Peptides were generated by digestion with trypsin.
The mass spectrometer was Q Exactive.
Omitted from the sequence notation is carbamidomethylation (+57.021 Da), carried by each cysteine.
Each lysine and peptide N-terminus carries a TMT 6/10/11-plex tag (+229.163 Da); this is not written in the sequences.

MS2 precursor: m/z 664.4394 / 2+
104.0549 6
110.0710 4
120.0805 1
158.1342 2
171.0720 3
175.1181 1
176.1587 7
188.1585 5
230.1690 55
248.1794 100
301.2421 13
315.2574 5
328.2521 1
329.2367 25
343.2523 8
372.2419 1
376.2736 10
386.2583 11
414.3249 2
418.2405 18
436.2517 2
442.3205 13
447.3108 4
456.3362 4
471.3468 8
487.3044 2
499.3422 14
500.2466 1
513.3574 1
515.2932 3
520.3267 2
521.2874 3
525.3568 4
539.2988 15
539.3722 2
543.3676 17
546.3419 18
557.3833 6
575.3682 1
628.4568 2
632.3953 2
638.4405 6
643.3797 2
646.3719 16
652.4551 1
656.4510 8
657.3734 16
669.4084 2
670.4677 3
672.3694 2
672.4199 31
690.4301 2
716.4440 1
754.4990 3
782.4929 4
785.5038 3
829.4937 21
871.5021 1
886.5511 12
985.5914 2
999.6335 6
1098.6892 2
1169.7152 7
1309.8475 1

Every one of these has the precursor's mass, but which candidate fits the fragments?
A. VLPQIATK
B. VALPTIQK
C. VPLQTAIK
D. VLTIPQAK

Best fit: D
Matched b and y ion counts: 6 for A, 4 for B, 4 for C and 11 for D.

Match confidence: 0.99
Assigned peaks:
230.1690  tag ion
301.2421  a(1)
329.2367  b(1)
376.2736  y(1)
414.3249  a(2)
442.3205  b(2)
447.3108  y(2)
525.3568  b(3)-H2O
543.3676  b(3)
575.3682  y(3)
628.4568  a(4)
638.4405  b(4)-H2O
656.4510  b(4)
672.4199  y(4)
785.5038  y(5)
886.5511  y(6)
999.6335  y(7)